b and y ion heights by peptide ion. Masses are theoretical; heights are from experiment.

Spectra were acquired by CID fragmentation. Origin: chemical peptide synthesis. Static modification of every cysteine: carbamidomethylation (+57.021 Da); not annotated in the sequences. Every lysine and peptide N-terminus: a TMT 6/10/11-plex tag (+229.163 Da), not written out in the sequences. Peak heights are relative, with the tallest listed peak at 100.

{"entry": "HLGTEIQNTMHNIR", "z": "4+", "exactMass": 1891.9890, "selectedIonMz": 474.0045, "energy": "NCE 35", "data": [[175.119,10,"y1"],[184.118,2,"b1^2"],[240.660,8,"b2^2"],[269.171,27,"b3^2"],[270.156,29,"y4^2"],[288.203,46,"y2"],[319.695,10,"b4^2"],[335.676,6,"y5^2"],[338.503,2,"y8^3"],[367.229,96,"b1"],[376.198,19,"y9^3"],[384.216,44,"b5^2"],[386.200,10,"y6^2"],[402.246,60,"y3"],[419.212,100,"y10^3"],[440.758,29,"b6^2"],[443.222,21,"y7^2"],[452.894,15,"y11^3"],[480.313,10,"b2"],[497.924,54,"b11^3"],[504.787,25,"b7^2"],[507.251,31,"y8^2"],[509.596,10,"y13^3"],[537.335,15,"b3"],[539.305,77,"y4"],[561.809,10,"b8^2"],[563.793,96,"y9^2"],[573.633,4,"b13^3"],[612.333,23,"b9^2"],[628.314,35,"y10^2"],[638.382,4,"b4"],[670.345,38,"y5"],[677.853,4,"b10^2"],[678.838,40,"y11^2"],[707.349,40,"y12^2"],[767.425,10,"b5"],[771.393,8,"y6"],[885.436,6,"y7"]]}

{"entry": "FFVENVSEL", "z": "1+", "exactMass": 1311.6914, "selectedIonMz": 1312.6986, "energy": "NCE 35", "data": [[377.239,4,"b1"],[524.307,21,"b2"],[623.375,26,"b3"],[752.418,45,"b4"],[866.461,86,"b5"],[936.467,1,"y8"],[965.529,100,"b6"],[1052.561,37,"b7"],[1181.604,65,"b8"]]}

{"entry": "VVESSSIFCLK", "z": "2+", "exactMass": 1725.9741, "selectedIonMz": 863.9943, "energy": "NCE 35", "data": [[329.239,50,"b1"],[376.276,49,"y1"],[428.307,35,"b2"],[489.360,23,"y2"],[557.350,61,"b3"],[644.382,25,"b4"],[649.390,55,"y3"],[650.344,10,"y9^2"],[731.414,25,"b5"],[796.459,100,"y4"],[818.446,51,"b6"],[909.543,23,"y5"],[931.530,31,"b7"],[996.575,41,"y6"],[1078.598,40,"b8"],[1083.607,40,"y7"],[1170.639,87,"y8"],[1238.629,28,"b9"],[1299.682,56,"y9"],[1351.713,24,"b10"],[1398.750,80,"y10"]]}

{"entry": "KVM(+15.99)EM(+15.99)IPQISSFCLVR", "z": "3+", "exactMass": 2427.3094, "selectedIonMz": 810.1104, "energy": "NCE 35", "data": [[481.791,21,"b4^2"],[491.263,21,"y8^2"],[547.302,21,"y4"],[555.292,29,"y9^2"],[603.819,43,"y10^2"],[611.851,50,"b6^2"],[724.406,14,"b8^2"],[781.403,21,"y6"],[868.435,43,"y7"],[981.519,29,"y8"],[1109.610,7,"b5"],[1206.630,100,"y10"],[1222.694,14,"b6"]]}

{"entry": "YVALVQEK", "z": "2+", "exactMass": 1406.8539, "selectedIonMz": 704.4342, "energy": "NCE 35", "data": [[366.726,4,"y4^2"],[376.276,69,"y1"],[393.234,48,"b1"],[458.787,2,"y6^2"],[492.302,53,"b2"],[505.318,33,"y2"],[508.321,2,"y7^2"],[563.339,71,"b3"],[633.377,72,"y3"],[676.423,100,"b4"],[732.445,64,"y4"],[775.492,69,"b5"],[845.529,41,"y5"],[903.550,23,"b6"],[916.567,83,"y6"],[1015.635,55,"y7"],[1032.593,36,"b7"]]}

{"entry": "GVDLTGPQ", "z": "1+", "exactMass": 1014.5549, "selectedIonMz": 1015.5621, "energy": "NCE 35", "data": [[287.192,1,"b1"],[386.260,9,"b2"],[501.287,100,"b3"],[614.371,38,"b4"],[715.419,57,"b5"],[772.440,63,"b6"],[869.493,15,"b7"]]}

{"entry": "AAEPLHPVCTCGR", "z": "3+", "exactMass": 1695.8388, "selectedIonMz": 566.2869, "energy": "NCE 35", "data": [[175.119,2,"y1"],[301.207,1,"b1"],[372.244,4,"b2"],[376.663,4,"y6^2"],[392.171,1,"y3"],[424.745,25,"b6^2"],[425.189,63,"y7^2"],[473.271,6,"b7^2"],[493.219,13,"y4"],[501.287,24,"b3"],[522.806,4,"b8^2"],[550.260,5,"y9^2"],[598.340,12,"b4"],[602.821,2,"b9^2"],[653.249,21,"y5"],[663.308,1,"y11^2"],[711.424,83,"b5"],[733.360,2,"b11^2"],[752.318,10,"y6"],[761.871,7,"b12^2"],[848.483,24,"b6"],[849.371,100,"y7"],[986.430,2,"y8"]]}

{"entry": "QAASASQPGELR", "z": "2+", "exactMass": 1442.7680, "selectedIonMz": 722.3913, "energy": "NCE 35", "data": [[288.203,23,"y2"],[358.229,54,"b1"],[417.246,1,"y3"],[429.266,45,"b2"],[472.743,7,"y9^2"],[474.267,5,"y4"],[500.303,42,"b3"],[571.320,65,"y5"],[587.335,27,"b4"],[658.372,31,"b5"],[699.378,16,"y6"],[745.404,25,"b6"],[786.410,25,"y7"],[857.448,24,"y8"],[873.463,100,"b7"],[944.480,50,"y9"],[970.516,2,"b8"],[1015.517,52,"y10"],[1027.537,4,"b9"],[1086.554,78,"y11"],[1156.580,33,"b10"],[1269.664,21,"b11"]]}

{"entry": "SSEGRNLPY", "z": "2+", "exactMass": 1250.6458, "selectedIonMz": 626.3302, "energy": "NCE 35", "data": [[279.134,61,"y2"],[317.202,12,"b1"],[373.703,33,"b5^2"],[392.218,4,"y3"],[404.234,9,"b2"],[424.717,1,"y7^2"],[430.725,100,"b6^2"],[487.267,100,"b7^2"],[506.261,1,"y4"],[533.277,75,"b3"],[535.793,63,"b8^2"],[590.298,10,"b4"],[662.362,2,"y5"],[719.383,83,"y6"],[746.399,9,"b5"],[848.426,9,"y7"],[860.442,8,"b6"],[935.458,25,"y8"],[973.526,28,"b7"]]}

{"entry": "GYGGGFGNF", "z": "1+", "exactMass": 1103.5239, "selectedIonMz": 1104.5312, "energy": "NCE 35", "data": [[450.255,19,"b2"],[507.276,16,"b3"],[564.298,18,"b4"],[621.319,29,"b5"],[655.283,1,"y7"],[768.388,47,"b6"],[818.347,4,"y8"],[825.409,31,"b7"],[939.452,100,"b8"]]}

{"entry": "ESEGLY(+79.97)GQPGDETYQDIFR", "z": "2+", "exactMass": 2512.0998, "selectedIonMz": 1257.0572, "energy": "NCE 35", "data": [[359.213,5,"b1"],[435.271,15,"y3"],[446.245,5,"b2"],[550.298,11,"y4"],[575.287,26,"b3"],[632.309,10,"b4"],[678.357,10,"y5"],[745.393,15,"b5"],[841.420,16,"y6"],[884.864,3,"y14^2"],[941.406,1,"y15^2"],[942.468,24,"y7"],[969.917,2,"y16^2"],[988.423,19,"b6"],[1034.438,2,"y17^2"],[1045.444,9,"b7"],[1071.510,75,"y8"],[1077.954,26,"y18^2"],[1173.503,100,"b8"],[1186.537,24,"y9"],[1243.559,4,"y10"],[1270.555,3,"b9"],[1327.577,8,"b10"],[1340.612,99,"y11"],[1442.604,47,"b11"],[1468.670,2,"y12"],[1525.692,23,"y13"],[1571.646,12,"b12"],[1672.694,3,"b13"],[1768.721,7,"y14"],[1835.757,2,"b14"],[1881.806,2,"y15"],[1938.827,20,"y16"],[1963.816,3,"b15"]]}

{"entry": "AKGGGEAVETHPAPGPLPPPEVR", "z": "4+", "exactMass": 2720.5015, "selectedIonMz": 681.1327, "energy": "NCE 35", "data": [[274.187,5,"y2"],[301.207,1,"b1"],[347.698,4,"y6^2"],[479.790,3,"b6^2"],[488.937,1,"y14^3"],[499.280,26,"b11^3"],[515.308,4,"b7^2"],[529.803,35,"y10^2"],[531.951,7,"y15^3"],[555.310,100,"b13^3"],[564.843,8,"b8^2"],[587.661,3,"b14^3"],[597.336,3,"y5"],[606.669,12,"b15^3"],[613.848,12,"y12^2"],[629.364,23,"b9^2"],[631.667,3,"y18^3"],[639.019,3,"b16^3"],[650.674,2,"y19^3"],[658.465,8,"b2"],[669.681,5,"y20^3"],[694.388,19,"y6"],[709.065,2,"b18^3"],[715.487,1,"b3"],[732.902,13,"y14^2"],[741.416,1,"b19^3"],[748.417,25,"b11^2"],[797.423,3,"y15^2"],[807.472,2,"y7"],[816.781,14,"b21^3"],[832.462,36,"b13^2"],[849.804,2,"b22^3"],[904.525,5,"y8"],[909.499,1,"b15^2"],[961.547,2,"y9"],[1014.568,9,"b17^2"],[1058.599,37,"y10"],[1129.636,1,"y11"],[1226.689,3,"y12"],[1358.768,1,"b10"]]}

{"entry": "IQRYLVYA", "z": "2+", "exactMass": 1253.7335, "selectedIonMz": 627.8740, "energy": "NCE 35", "data": [[253.118,13,"y2"],[343.254,100,"b1"],[352.187,1,"y3"],[395.742,12,"b4^2"],[452.284,37,"b5^2"],[471.313,6,"b2"],[501.819,94,"b6^2"],[583.350,89,"b7^2"],[784.435,3,"y6"],[790.477,2,"b4"],[903.561,15,"b5"],[912.494,15,"y7"],[1002.630,30,"b6"]]}